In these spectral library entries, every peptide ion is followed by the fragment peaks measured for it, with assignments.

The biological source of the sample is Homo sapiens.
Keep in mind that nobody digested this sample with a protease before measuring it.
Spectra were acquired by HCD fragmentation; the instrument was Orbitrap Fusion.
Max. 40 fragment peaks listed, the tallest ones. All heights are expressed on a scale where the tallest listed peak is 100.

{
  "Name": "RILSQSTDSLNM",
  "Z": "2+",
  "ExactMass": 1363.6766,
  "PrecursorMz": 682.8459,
  "mass_to_charge": [104.05,129.10,150.06,173.13,173.48,205.06,225.17,230.05,247.07,264.10,383.28,470.31,494.76,542.29,551.30,570.37,598.37,608.32,608.82,657.40,673.84,674.34,685.40,758.45,786.45,829.49,855.40,884.45,901.47,903.41,938.93,956.44,960.51,970.49,988.51,1069.53,1073.59,1101.59,1215.63,1216.62],
  "ab": [13,13,14,16,10,8,11,10,15,54,26,11,9,14,10,10,32,40,53,9,19,32,20,8,17,10,9,12,87,9,19,17,11,38,60,9,34,100,17,39],
  "annotation": ["imm M","","y1","","","","","","y2-NH3","y2","b3","b4","b9++","b10-H2O++","b10++","a5","b5","b11++","","a6","p-H2O++","p-NH3++","b6","a7","b7","","","b8-NH3","b8","","","","a9","b9-H2O","b9","","a10","b10","b11",""]
}
P(correct): 99%

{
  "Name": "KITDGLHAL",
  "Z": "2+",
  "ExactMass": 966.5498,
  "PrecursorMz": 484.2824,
  "mass_to_charge": [84.08,86.10,101.11,110.07,118.09,129.10,132.10,173.48,181.11,197.16,203.14,209.10,228.17,242.19,274.10,308.17,340.20,369.22,383.22,387.19,418.74,458.26,475.28,475.77,496.25,509.24,510.30,524.25,595.28,600.37,628.37,637.33,708.37,726.38,736.41,738.40,739.41,765.43,839.46,849.49],
  "ab": [100,44,6,100,6,99,7,6,5,18,7,16,7,6,9,5,19,6,20,5,16,6,6,13,8,5,10,13,10,6,15,6,8,33,10,6,16,6,17,6],
  "annotation": ["imm K-NH3","imm L/I","a1","imm H","","","y1","","HA-CO internal","","y2","HA internal","","b2","TDG internal","GLH internal","y3","","b7++","ITDG internal","b8++","b4","p-H2O++","p-NH3++","","","y5","","","a6","b6","","y7-H2O","y7","","","","b7","y8",""]
}
P(correct): 99%